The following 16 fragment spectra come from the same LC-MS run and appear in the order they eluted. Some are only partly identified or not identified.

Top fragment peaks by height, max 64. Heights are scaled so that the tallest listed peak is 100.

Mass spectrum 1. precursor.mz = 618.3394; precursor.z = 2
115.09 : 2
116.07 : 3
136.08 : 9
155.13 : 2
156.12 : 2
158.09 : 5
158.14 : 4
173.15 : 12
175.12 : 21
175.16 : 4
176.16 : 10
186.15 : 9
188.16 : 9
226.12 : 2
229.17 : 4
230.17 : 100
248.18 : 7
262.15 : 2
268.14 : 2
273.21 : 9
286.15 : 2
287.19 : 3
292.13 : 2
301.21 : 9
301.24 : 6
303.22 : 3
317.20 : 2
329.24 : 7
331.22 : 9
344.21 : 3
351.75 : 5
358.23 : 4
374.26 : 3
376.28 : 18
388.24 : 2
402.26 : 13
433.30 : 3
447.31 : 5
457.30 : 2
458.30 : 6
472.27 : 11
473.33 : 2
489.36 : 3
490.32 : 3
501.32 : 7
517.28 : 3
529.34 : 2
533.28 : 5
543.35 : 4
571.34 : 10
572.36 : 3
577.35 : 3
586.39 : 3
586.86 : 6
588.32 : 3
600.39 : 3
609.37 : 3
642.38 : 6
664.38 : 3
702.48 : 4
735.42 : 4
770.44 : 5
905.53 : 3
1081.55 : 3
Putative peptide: (tmt)-AGNVAQYQR (prob. 90%)
Elemental formula: C50[13C]4H87N16[15N]O16
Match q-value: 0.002
Source protein: Guanylate-binding protein N-terminal domain-containing protein (EHUX00137_LOCUS37742, A0A7S3TFN0)
Neutral mass: 1234.664 Da
Assigned peaks: 175.12 y1, 301.21 b1, 358.23 b2, 472.27 b3, 571.34 b4, 642.38 b5, 770.44 b6, 158.09 y1-NH3, 286.15 y2-NH3, 273.21 a1, 543.35 a4, 136.08 imm(Y), 230.17 cleaved tag

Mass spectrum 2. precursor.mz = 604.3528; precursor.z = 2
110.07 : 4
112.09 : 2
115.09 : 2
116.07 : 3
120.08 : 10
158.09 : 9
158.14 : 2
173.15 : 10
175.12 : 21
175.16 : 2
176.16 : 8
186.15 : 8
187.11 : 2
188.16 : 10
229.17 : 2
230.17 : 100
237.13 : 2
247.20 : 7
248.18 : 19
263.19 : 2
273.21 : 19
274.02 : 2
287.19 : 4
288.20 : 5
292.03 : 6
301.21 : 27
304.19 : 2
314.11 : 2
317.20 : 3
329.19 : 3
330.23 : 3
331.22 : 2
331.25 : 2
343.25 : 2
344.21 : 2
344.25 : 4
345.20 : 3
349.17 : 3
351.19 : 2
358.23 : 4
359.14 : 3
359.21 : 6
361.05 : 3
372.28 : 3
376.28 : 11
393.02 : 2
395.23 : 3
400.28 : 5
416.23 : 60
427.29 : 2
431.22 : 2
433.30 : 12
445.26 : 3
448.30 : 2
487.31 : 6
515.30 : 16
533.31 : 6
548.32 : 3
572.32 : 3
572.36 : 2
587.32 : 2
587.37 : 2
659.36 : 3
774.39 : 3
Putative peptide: no reliable match
Neutral mass: 1206.691 Da

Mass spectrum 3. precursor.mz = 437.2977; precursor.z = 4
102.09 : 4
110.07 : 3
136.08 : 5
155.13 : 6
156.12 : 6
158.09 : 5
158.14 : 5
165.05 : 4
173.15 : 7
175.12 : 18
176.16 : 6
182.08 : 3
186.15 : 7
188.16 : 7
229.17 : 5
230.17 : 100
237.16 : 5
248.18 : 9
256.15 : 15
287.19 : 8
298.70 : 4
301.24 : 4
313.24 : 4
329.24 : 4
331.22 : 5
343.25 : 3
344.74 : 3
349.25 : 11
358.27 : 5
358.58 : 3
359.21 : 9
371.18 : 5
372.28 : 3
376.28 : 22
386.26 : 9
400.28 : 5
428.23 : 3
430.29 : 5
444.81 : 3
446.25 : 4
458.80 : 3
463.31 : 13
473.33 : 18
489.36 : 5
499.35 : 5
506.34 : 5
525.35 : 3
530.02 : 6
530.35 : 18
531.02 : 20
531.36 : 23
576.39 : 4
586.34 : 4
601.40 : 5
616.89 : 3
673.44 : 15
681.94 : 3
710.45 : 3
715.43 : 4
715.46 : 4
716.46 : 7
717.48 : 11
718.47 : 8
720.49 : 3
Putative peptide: (tmt)-EK(tmt)K(tmt)PLSK(tmt) (prob. 90%)
Elemental formula: C69[13C]16H148N14[15N]4O19
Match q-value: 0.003
Source protein: Photosystem II Psb31 protein domain-containing protein (EHUX00137_LOCUS14896, A0A7S3S662)
Neutral mass: 1745.162 Da
Assigned peaks: 376.28 y1, 463.31 y2, 576.39 y3, 673.44 y4, 359.21 b1, 358.58 b3 3+, 358.27 y1-H2O, 331.22 a1, 230.17 cleaved tag

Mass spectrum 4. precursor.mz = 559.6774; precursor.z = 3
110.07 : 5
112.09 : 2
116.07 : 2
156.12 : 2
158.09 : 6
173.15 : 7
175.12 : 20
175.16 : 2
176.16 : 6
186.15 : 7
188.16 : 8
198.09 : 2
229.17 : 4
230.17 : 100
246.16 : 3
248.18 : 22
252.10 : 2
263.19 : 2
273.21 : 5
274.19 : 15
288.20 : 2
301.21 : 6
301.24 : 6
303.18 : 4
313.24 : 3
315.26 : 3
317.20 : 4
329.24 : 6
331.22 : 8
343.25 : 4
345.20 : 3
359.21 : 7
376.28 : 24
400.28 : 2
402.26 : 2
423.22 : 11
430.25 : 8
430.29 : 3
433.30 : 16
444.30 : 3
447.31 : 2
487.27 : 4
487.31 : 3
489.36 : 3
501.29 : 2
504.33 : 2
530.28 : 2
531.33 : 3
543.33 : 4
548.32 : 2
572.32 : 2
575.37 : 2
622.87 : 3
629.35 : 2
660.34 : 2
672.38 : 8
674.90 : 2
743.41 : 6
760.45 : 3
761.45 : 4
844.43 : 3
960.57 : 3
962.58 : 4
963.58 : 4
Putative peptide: (tmt)-VTEVNK(tmt)DGK(tmt) (prob. 75%)
Neutral mass: 1676.010 Da
Assigned peaks: 376.28 y1, 433.30 y2, 548.32 y3, 674.90 y8 2+, 329.24 b1, 430.29 b2, 622.87 b7 2+, 301.24 a1, 531.33 a3, 230.17 cleaved tag

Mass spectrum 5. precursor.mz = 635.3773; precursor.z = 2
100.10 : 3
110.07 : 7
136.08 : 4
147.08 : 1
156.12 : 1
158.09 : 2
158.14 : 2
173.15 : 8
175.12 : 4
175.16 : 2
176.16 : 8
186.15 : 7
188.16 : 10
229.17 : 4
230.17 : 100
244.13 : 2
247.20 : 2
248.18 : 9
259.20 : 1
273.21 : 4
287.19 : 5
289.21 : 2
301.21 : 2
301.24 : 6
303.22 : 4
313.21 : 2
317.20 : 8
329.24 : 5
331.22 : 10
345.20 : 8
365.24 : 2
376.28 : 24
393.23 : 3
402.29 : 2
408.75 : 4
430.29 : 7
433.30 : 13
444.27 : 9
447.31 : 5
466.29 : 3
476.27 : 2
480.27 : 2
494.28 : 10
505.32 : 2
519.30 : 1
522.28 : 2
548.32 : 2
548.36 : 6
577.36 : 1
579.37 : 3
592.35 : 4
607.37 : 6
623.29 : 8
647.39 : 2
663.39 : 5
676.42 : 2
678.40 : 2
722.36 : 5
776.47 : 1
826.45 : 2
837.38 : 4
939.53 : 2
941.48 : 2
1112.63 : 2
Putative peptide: (tmt)-TLSYAEK(tmt) (prob. 30%); else (tmt)-TLYSAEK(tmt) (prob. 20%)
Neutral mass: 1268.740 Da
Assigned peaks under the best match: 376.28 y1, 505.32 y2, 826.45 y5, 939.53 y6, 331.22 b1, 303.22 a1, 136.08 imm(Y), 230.17 cleaved tag
Probably mixed in: (tmt)-VDYDTAK(tmt), 2+, precursor 635.36. Ions: 444.27 b2, 447.31 y2, 548.36 y3, 663.39 y4, 722.36 b4, 941.48 y6

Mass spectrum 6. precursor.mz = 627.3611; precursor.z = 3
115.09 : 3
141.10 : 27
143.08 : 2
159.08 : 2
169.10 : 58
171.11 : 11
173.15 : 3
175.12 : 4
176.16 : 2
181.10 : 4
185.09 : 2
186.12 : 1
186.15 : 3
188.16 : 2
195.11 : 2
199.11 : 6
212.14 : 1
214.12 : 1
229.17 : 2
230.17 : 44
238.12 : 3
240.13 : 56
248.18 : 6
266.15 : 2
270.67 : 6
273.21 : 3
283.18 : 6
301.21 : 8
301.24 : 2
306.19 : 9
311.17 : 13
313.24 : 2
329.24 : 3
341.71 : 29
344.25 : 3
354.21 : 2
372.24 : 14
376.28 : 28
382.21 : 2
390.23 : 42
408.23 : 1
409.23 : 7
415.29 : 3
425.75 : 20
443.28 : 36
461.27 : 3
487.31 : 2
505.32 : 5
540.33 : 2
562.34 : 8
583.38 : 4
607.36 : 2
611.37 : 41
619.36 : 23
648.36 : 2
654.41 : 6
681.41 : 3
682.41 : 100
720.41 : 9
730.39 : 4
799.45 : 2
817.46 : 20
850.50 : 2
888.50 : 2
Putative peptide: (tmt)-AAAPAEAAAPPAAGASK(tmt) (prob. 25%); else (tmt)-AAAPAAEAAPPAAGASK(tmt) (prob. 10%)
Neutral mass: 1879.061 Da
Assigned peaks under the best match: 376.28 y1, 301.21 b1, 372.24 b2, 443.28 b3, 540.33 b4, 611.37 b5, 273.21 a1, 344.25 a2, 415.29 a3, 583.38 a5, 230.17 cleaved tag

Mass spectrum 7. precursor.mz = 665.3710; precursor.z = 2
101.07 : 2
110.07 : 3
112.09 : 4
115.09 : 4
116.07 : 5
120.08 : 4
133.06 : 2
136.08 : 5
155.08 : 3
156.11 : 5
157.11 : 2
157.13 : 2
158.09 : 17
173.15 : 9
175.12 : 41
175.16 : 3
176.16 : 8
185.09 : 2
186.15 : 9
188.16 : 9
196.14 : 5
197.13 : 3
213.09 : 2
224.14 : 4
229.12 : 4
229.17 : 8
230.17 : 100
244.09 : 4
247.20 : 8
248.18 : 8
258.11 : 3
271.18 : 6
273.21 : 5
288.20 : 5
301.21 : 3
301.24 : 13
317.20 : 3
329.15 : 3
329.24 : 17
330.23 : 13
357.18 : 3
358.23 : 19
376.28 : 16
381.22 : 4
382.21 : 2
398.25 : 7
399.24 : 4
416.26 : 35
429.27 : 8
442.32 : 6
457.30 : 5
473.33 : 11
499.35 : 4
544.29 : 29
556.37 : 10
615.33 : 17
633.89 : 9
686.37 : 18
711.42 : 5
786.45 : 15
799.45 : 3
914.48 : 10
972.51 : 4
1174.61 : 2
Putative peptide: (tmt)-QADAAIDQLR (prob. 99%)
Elemental formula: C53[13C]4H97N16[15N]O19
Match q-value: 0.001
Neutral mass: 1328.727 Da
Assigned peaks: 175.12 y1, 288.20 y2, 416.26 y3, 786.45 y7, 972.51 y9, 358.23 b1, 429.27 b2, 544.29 b3, 615.33 b4, 686.37 b5, 799.45 b6, 914.48 b7, 157.11 y1-H2O, 158.09 y1-NH3, 271.18 y2-NH3, 398.25 y3-H2O, 399.24 y3-NH3, 330.23 a1, 229.12 int ID, 244.09 int DQ, 258.11 int ADA, 329.15 int ADAA, 357.18 int IDQ, 101.07 imm(Q), 112.09 imm(R-NH3), 230.17 cleaved tag

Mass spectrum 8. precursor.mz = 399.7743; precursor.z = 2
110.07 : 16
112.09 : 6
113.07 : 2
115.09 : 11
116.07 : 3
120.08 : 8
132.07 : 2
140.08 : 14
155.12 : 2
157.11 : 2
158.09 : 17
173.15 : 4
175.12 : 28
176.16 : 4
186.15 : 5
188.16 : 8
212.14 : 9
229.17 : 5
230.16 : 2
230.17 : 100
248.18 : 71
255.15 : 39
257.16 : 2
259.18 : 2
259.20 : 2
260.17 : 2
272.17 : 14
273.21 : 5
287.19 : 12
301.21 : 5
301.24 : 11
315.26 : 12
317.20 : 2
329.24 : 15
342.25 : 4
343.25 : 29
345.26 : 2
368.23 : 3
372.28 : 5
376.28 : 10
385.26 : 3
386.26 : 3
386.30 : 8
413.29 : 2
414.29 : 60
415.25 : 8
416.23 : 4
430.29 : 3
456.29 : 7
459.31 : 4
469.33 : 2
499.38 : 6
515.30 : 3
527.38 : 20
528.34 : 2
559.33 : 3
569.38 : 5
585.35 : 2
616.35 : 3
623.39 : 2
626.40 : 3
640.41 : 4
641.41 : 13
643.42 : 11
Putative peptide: none found
Neutral mass: 797.534 Da

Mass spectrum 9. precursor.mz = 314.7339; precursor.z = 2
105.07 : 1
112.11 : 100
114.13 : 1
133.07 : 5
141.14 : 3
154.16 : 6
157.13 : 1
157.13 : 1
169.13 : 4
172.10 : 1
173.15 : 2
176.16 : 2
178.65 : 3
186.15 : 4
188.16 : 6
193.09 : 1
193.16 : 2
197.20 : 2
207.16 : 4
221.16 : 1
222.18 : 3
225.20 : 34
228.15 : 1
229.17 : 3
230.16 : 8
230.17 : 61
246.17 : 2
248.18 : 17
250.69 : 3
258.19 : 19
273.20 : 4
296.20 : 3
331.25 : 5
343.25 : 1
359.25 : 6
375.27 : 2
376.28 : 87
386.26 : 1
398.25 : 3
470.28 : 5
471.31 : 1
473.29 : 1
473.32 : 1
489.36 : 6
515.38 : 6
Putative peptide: none found
Neutral mass: 627.453 Da

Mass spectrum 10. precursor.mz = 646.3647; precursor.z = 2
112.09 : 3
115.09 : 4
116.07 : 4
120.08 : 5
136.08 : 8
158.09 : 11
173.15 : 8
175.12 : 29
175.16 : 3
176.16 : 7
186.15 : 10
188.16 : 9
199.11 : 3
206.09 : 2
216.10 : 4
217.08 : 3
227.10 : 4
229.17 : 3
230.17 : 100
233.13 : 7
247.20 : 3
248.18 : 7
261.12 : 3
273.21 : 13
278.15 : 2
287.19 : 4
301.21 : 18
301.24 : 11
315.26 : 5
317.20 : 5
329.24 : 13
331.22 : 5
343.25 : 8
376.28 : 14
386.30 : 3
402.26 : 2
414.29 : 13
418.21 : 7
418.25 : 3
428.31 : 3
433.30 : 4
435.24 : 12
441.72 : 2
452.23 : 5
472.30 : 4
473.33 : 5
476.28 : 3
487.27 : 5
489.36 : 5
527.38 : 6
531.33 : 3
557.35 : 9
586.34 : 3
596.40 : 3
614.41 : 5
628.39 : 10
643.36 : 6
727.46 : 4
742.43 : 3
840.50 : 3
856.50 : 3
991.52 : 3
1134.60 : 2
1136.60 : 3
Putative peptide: (tmt)-ALLSPEYGGR (prob. 85%)
Elemental formula: C55[13C]4H95N14[15N]O17
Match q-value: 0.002
Neutral mass: 1290.715 Da
Assigned peaks: 175.12 y1, 452.23 y4, 991.52 y9, 301.21 b1, 414.29 b2, 527.38 b3, 614.41 b4, 840.50 b6, 158.09 y1-NH3, 596.40 b4-H2O, 273.21 a1, 386.30 a2, 112.09 imm(R-NH3), 136.08 imm(Y), 230.17 cleaved tag

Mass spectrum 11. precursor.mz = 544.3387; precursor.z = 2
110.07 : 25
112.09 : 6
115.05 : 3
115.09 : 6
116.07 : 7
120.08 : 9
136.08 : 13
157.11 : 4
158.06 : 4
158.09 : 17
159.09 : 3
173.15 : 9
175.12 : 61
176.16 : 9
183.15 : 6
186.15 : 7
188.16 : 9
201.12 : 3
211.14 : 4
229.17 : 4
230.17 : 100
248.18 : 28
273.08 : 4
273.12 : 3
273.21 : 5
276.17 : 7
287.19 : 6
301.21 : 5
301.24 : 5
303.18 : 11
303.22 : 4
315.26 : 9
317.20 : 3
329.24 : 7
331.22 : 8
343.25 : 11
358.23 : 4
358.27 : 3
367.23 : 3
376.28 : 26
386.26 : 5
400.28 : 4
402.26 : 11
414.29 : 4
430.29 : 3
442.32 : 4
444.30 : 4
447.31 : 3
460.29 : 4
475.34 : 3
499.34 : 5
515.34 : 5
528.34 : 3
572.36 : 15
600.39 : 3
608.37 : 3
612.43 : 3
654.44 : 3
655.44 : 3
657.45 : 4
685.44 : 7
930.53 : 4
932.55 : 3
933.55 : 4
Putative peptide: (tmt)-TALGLLDR (prob. 80%)
Neutral mass: 1086.663 Da
Assigned peaks: 175.12 y1, 331.22 b1, 402.26 b2, 515.34 b3, 572.36 b4, 685.44 b5, 157.11 y1-H2O, 158.09 y1-NH3, 273.12 y2-NH3, 303.22 a1, 657.45 a5, 112.09 imm(R-NH3), 230.17 cleaved tag

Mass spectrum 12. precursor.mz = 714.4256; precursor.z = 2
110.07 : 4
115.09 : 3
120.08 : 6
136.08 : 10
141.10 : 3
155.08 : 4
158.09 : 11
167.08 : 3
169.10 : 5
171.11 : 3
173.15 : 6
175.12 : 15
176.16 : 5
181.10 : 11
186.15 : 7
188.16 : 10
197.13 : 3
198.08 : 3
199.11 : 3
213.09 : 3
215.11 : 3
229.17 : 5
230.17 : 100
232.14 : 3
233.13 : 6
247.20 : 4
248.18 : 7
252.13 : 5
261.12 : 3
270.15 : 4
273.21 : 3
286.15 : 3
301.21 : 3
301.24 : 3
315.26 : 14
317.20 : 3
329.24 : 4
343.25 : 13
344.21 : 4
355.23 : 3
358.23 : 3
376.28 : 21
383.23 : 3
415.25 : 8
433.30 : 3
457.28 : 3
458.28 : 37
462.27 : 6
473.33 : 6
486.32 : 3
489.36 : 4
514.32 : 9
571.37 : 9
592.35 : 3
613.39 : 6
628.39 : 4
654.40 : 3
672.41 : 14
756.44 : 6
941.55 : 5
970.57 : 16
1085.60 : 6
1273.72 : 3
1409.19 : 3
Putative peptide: (tmt)-IDGQLRGRAGR (prob. 80%)
Neutral mass: 1426.837 Da
Assigned peaks: 175.12 y1, 232.14 y2, 457.28 y8 2+, 970.57 y9, 1085.60 y10, 343.25 b1, 458.28 b2, 756.44 b5, 158.09 y1-NH3, 215.11 y2-NH3, 286.15 y3-NH3, 315.26 a1, 230.17 cleaved tag

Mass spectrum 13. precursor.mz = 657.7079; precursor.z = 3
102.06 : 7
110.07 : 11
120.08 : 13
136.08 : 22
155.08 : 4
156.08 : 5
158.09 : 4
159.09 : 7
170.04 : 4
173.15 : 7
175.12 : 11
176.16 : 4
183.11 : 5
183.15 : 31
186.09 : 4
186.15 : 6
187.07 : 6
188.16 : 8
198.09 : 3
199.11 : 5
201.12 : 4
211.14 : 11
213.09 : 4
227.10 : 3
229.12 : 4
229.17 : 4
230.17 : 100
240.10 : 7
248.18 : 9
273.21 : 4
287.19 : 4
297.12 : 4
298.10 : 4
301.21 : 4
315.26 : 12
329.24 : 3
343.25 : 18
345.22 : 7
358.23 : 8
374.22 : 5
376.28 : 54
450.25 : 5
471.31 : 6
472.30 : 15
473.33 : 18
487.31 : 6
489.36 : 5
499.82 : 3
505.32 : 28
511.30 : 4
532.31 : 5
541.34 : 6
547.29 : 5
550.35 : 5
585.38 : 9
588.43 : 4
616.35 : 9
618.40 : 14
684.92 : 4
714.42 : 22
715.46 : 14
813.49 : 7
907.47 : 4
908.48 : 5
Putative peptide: (tmt)-IEIEVEQGEPLEK(tmt) (prob. 99%)
Elemental formula: C82[13C]8H149N17[15N]2O29
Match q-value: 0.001
Source protein: 30S ribosomal protein S21 (EHUX00137_LOCUS39449, A0A7S3X114)
Neutral mass: 1970.102 Da
Assigned peaks: 376.28 y1, 505.32 y2, 618.40 y3, 715.46 y4, 358.23 y4 2+, 343.25 b1, 472.30 b2, 585.38 b3, 714.42 b4, 813.49 b5, 487.31 y2-H2O, 315.26 a1, 102.06 imm(E), 230.17 cleaved tag

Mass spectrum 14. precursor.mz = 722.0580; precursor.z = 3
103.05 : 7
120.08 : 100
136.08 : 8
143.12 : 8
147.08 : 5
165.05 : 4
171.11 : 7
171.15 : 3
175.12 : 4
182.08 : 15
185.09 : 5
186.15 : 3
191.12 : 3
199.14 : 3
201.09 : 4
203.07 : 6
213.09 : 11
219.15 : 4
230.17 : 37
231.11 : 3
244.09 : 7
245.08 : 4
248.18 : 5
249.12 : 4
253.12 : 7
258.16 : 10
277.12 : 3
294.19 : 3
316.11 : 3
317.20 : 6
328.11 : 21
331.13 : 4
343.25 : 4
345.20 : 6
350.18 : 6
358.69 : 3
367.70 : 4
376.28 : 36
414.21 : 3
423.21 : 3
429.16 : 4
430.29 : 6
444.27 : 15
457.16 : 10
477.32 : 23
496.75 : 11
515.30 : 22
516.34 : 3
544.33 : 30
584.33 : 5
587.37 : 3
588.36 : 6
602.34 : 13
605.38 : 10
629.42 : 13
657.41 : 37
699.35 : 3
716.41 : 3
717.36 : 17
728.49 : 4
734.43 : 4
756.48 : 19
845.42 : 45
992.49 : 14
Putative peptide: (tmt)-SINLVPDDEAFEQTK(tmt) (prob. 99%)
Elemental formula: C90[13C]8H156N20[15N]2O32
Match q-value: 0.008
Source protein: enoyl-[acyl-carrier-protein] reductase (EMIHUDRAFT_435158, R1EXY9)
Neutral mass: 2163.152 Da
Assigned peaks: 376.28 y1, 477.32 y2, 605.38 y3, 734.43 y4, 317.20 b1, 430.29 b2, 544.33 b3, 657.41 b4, 756.48 b5, 587.37 y3-H2O, 588.36 y3-NH3, 294.19 y3-H2O 2+, 716.41 y4-H2O, 516.34 a3, 629.42 a4, 728.49 a5, 185.09 int PD-CO, 201.09 int EA, 213.09 int PD, 245.08 int DE, 249.12 int FE-CO, 277.12 int FE, 316.11 int DEA, 328.11 int PDD, 457.16 int PDDE, 120.08 imm(F), 230.17 cleaved tag

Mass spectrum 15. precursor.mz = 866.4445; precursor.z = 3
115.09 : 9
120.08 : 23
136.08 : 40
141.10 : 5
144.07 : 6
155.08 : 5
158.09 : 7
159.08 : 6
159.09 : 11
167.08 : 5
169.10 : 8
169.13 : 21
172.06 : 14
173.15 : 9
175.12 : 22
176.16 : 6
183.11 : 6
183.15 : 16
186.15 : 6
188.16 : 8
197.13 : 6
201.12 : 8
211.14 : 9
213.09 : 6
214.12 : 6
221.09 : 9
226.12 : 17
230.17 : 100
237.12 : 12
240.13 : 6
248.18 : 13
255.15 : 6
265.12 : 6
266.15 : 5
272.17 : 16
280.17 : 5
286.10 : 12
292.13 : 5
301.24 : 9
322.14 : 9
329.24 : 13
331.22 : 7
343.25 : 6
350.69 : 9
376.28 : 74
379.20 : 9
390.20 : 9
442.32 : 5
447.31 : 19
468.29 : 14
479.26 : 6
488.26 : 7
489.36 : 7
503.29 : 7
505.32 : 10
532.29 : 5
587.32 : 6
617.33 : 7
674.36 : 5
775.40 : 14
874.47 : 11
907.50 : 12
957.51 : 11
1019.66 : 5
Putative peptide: (tmt)-C(cam)INTGVTYGAVNFPQVDIM(ox)PR (prob. 90%)
Elemental formula: C111[13C]4H182N29[15N]O34S2
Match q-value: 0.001
Neutral mass: 2596.312 Da
Assigned peaks: 175.12 y1, 272.17 y2, 532.29 y4, 390.20 b1, 503.29 b2, 617.33 b3, 775.40 b5, 874.47 b6, 158.09 y1-NH3, 255.15 y2-NH3, 468.29 y4-CH4SO, 907.50 y8-CH4SO, 957.51 b7-H2O, 292.13 int YGA, 322.14 int TYG, 120.08 imm(F), 136.08 imm(Y), 230.17 cleaved tag

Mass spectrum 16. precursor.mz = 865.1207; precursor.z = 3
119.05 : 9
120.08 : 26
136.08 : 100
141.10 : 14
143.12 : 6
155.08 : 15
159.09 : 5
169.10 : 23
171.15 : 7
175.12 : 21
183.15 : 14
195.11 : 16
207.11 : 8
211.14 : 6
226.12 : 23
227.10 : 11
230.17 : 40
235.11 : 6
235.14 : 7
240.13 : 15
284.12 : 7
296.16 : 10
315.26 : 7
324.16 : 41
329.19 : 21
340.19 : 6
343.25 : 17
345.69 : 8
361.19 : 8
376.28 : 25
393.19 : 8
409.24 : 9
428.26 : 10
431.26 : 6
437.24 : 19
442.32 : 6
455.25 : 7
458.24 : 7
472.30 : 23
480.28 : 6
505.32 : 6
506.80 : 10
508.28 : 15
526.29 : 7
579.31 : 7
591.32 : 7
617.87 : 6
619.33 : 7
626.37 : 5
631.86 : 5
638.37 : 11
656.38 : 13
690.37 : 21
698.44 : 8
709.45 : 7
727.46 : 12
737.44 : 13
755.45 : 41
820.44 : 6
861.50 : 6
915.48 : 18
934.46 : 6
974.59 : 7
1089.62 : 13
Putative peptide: (tmt)-IEPSVPPELAAYVVDEYVAM(ox)R (prob. 85%)
Elemental formula: C115[13C]4H186N25[15N]O36S
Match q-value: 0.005
Neutral mass: 2592.340 Da
Assigned peaks: 175.12 y1, 393.19 y3, 343.25 b1, 472.30 b2, 656.38 b4, 755.45 b5, 329.19 y3-CH4SO, 428.26 y4-CH4SO, 591.32 y5-CH4SO, 934.46 y8-CH4SO, 638.37 b4-H2O, 737.44 b5-H2O, 315.26 a1, 727.46 a5, 324.16 int PPE, 340.19 int PEL, 437.24 int PPEL, 508.28 int PPELA, 579.31 int PPELAA, 136.08 imm(Y), 230.17 cleaved tag

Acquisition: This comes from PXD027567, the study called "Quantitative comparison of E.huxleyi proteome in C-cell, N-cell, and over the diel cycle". The sample derives from Emiliania huxleyi. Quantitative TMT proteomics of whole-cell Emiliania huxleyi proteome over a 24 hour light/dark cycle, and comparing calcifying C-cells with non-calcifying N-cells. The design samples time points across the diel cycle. Cleaved with trypsin. Measured on Q Exactive HF (HCD).